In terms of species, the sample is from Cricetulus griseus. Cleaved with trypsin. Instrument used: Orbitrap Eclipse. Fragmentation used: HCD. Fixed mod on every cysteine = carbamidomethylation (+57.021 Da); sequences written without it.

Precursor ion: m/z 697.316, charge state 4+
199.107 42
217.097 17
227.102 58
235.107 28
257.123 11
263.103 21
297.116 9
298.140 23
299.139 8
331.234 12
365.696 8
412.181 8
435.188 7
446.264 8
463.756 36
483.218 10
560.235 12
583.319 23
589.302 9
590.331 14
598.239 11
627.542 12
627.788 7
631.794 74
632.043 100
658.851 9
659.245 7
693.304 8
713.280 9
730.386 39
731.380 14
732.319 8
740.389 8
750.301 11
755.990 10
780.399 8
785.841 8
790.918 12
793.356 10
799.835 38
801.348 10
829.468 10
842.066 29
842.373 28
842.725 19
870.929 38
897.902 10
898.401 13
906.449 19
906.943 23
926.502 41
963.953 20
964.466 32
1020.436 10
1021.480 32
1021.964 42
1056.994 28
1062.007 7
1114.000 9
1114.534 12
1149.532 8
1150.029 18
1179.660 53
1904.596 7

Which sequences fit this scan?
FDPEANADDACTYHPGVPVFHDALK
Confidence in the match: 99%

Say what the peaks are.
  632.043 y23 4+ isotope
  631.794 y23 4+
  227.102 PE internal
  1179.660 y11
  199.107 PE-CO internal
  926.502 y8
  730.386 y6
  870.929 y15 2+
  463.756 y8 2+
  1021.480 y18 2+
  842.066 y23 3+
  1056.994 y19 2+
  235.107 a2
  906.943 y16 2+ isotope
  583.319 y5
  298.140 PEA internal
  263.103 b2
  963.953 y17 2+
  906.449 y16 2+
  1150.029 y21 2+ isotope
  731.380 y13-H2O 2+
  590.331 y11 2+
  790.918 y14 2+
  331.234 y3
  560.235 b5
  257.123 ANA internal
  829.468 y7
  483.218 PEANA internal
  1020.436 b19-NH3 2+
  658.851 y12 2+
  1114.000 y20 2+
  365.696 y6 2+
  1149.532 y21 2+
  740.389 y13 2+
  412.181 PEAN internal
  446.264 y4